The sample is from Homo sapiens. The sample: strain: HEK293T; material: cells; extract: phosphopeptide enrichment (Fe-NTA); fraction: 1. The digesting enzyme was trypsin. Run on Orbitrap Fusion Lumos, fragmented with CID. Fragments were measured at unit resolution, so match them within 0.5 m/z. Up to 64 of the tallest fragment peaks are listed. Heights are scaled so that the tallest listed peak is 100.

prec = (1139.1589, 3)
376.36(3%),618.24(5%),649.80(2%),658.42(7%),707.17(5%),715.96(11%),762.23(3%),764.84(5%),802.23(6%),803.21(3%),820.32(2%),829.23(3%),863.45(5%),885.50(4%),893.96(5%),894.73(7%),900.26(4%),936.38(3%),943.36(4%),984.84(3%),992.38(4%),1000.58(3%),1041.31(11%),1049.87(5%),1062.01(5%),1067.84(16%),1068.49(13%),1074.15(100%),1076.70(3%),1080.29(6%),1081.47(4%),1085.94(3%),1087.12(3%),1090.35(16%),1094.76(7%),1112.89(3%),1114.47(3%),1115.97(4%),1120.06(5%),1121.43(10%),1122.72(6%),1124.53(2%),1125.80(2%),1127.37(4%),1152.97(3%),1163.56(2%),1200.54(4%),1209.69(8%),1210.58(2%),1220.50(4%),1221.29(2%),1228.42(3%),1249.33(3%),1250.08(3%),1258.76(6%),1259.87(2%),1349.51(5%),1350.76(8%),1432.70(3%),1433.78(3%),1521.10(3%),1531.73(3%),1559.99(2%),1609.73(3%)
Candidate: [+229.1629]-TATDS[+79.9663]DERIDDEIDT[+79.9663]EVEETQEEK[+229.1629]
Confidence: moderate, 80%
Alternatives: [+229.1629]-T[+79.9663]ATDSDERIDDEIDT[+79.9663]EVEETQEEK[+229.1629] [very low, 10%]; [+229.1629]-TAT[+79.9663]DSDERIDDEIDT[+79.9663]EVEETQEEK[+229.1629] [very low, 5%]
Source protein: Zinc finger CCCH domain-containing protein 8 (ZC3H8, Q8N5P1)
Residues: 18-41
Organism: Homo sapiens
Measured neutral mass: 3414.455 Da
What each peak is for the first candidate: 376.36 y1, 762.23 y4, 863.45 y5, 992.38 y6, 1121.43 y7, 1220.50 y8, 1349.51 y9, 1115.97 y16²⁺, 1258.76 y18²⁺, 618.24 b4, 900.26 b6, 829.23 b12²⁺, 943.36 b14²⁺, 1432.70 y10-H3PO4, 1209.69 y18-H3PO4²⁺, 802.23 b6-H3PO4, 1200.54 b9-H3PO4, 658.42 b10-H3PO4²⁺, 715.96 b11-H3PO4²⁺, 984.84 b15-H3PO4²⁺, 1090.35 b16-NH3²⁺, 1163.56 b18-H3PO4²⁺, 803.21 b6-H3PO4 13C, 1433.78 y10-H3PO4 13C